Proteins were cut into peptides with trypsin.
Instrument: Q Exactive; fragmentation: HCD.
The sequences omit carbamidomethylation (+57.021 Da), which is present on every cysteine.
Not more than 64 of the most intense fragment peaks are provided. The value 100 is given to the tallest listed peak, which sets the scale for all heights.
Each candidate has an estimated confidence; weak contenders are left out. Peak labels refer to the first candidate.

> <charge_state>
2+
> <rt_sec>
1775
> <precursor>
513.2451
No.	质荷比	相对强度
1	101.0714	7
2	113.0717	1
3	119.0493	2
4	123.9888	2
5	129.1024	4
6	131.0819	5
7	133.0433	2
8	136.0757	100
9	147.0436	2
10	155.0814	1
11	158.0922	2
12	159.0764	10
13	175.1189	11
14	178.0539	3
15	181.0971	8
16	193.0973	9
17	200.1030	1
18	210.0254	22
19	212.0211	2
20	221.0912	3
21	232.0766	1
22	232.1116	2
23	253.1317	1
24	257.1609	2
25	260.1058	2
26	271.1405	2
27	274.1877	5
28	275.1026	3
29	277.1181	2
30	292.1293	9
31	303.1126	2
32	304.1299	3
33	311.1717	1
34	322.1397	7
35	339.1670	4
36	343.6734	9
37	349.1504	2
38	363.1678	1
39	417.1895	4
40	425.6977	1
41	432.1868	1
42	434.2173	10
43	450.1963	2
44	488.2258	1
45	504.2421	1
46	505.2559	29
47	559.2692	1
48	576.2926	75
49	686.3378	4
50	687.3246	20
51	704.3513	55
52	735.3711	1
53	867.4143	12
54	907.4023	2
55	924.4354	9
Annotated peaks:
y1 +R 175.1189
y2 +V 274.1877
y3 +C 434.2173
y4 +A 505.2559
y4²⁺ 253.1317
y5 +A 576.2926
y6 +Q 704.3513
y7 +Y 867.4143
y8 +G 924.4354
b2 +TG 159.0764
b3 +Y 322.1397
b4 +Q 450.1963
y1-NH3 158.0922
y2-NH3 257.1609
y3-NH3 417.1895
y4-NH3 488.2258
y5-NH3 559.2692
y6-NH3 687.3246
y7-NH3²⁺ 425.6977
y8-NH3 907.4023
b3-H2O 304.1299
b4-H2O 432.1868
a2 131.0819
p-H2O²⁺ 504.2421
internal GY-CO 193.0973
internal QA 200.1030
internal GY 221.0912
internal AC 232.0766
internal CV-CO 232.1116
internal CV 260.1058
internal QAA 271.1405
internal YQ 292.1293
internal AAC 303.1126
internal GYQ 349.1504
internal YQA 363.1678
Imm-Q 101.0714
Imm-C(cam) 133.0433
Imm-Y 136.0757
Interpretation: TGYQAACVR, probability 0.99
Chemical formula: C42H68N14O14S
Monoisotopic mass: 1024.4760 Da
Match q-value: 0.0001
Observed mass: 1024.476 Da
Order not shown by the fragments: none